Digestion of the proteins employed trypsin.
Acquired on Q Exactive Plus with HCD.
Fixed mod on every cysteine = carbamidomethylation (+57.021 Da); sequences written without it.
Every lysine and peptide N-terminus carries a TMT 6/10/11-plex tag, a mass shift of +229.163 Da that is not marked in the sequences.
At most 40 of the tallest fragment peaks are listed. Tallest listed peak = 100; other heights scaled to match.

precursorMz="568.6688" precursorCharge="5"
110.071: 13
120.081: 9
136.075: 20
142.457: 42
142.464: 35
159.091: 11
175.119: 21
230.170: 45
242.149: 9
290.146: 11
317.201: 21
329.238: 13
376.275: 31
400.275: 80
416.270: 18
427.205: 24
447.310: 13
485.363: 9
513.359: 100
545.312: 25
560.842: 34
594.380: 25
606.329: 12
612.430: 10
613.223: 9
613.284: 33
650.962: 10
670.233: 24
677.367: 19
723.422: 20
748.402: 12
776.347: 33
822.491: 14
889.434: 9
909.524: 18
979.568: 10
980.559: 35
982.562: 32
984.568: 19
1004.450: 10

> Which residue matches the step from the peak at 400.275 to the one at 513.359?
Observed 113.084, residue mass 113.084, matched to leucine or isoleucine (L/I).

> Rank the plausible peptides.
VAIVDTDCHHGDGTQDIYWHDR (high, 99%)

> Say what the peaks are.
H immonium 110.07, Y immonium 136.08, W immonium 159.09, y1 175.12, tag ion 230.17, y2 290.15, b1 329.24, b2 400.28, y3 427.21, a3 485.36, b3 513.36, b4 612.43, y4 613.28, b16(3+) 650.96, y5 776.35, y6 889.43, y7 1004.45